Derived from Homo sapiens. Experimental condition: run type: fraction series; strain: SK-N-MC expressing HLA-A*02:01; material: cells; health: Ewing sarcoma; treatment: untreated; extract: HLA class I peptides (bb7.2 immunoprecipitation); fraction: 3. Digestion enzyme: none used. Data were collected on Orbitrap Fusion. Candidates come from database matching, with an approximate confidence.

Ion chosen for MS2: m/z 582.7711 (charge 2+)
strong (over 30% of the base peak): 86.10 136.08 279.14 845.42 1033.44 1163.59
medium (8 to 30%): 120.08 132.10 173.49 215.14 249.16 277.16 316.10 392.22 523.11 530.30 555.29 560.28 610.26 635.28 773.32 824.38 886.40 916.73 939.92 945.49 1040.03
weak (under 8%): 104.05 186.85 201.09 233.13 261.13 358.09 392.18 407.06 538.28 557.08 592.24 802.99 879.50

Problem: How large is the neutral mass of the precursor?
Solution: 1163.528 Da, i.e. (m/z − 1.00728) × 2.

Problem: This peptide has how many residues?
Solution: Length: 9 residues.

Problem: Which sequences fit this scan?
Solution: YLDSMYIM[Oxidation]L - confident, 99%

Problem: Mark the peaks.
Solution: 1033.44 -> b(8) | 136.08 -> Imm-Y | 86.10 -> Imm-L/I | 279.14 -> y(2) | 886.40 -> b(7) | 249.16 -> a(2) | 132.10 -> y(1) | 773.32 -> b(6) | 610.26 -> b(5) | 215.14 -> y(2)-CH4SO | 555.29 -> y(4) | 277.16 -> b(2) | 824.38 -> y(7)-CH4SO | 392.22 -> y(3) | 592.24 -> b(5)-H2O | 392.18 -> b(3) | 261.13 -> y(2)-H2O | 104.05 -> Imm-M

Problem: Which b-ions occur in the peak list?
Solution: b2, b3, b5, b6, b7 and b8.

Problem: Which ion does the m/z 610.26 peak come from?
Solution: m/z 610.26 is due to b(5), that is, the first 5 residues (YLDSM), charge 1+.

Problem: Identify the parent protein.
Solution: Disintegrin and metalloproteinase domain-containing protein 9 (ADAM9, Q13443), residues 245 to 253.

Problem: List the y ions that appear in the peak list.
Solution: y1, y2, y3 and y4.